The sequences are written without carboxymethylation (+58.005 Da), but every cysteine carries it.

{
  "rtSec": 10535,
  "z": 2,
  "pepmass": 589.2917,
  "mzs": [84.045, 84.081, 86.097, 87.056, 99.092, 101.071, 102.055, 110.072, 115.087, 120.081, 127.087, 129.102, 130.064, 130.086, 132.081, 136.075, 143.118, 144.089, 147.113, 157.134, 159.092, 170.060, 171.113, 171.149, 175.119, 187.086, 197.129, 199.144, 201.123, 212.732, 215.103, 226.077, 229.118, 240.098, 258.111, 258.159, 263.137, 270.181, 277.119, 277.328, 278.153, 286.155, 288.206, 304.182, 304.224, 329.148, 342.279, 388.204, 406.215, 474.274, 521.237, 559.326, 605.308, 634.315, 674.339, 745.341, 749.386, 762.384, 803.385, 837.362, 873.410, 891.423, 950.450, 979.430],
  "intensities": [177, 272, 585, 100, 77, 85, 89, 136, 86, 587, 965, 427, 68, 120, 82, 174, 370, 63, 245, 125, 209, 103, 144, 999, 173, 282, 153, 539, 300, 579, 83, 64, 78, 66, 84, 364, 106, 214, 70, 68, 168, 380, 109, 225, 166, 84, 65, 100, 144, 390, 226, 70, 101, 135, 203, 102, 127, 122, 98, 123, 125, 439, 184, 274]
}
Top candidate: VVAACAMPVMK (95%)
Molecular formula: C50H88N12O14S3
Theoretical neutral mass: 1176.5705 Da
Intensity explained: 28%
Backbone bonds with an ion: 7 of 10
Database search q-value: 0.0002
Precursor neutral mass: 1176.569 Da
Residues whose order the peaks leave open: C5-A6, P8-V9
Peak identities: a2 171.149, b2 199.144, y1-H2O 129.102, y4 474.274, y9 979.430, imm(K-NH3) 84.081, y1 147.113, b3 270.181, y2 278.153, y7 837.362, y1-NH3 130.086, y5 605.308

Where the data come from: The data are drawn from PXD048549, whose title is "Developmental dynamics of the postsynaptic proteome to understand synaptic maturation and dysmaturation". Species in the dataset: Callithrix jacchus and Mus musculus. Conditions of this sample: health: normal; time: adult; extract: postsynaptic density fraction. Digestion enzyme: trypsin. MS2 spectra: HCD, acquired on Q Exactive HF-X.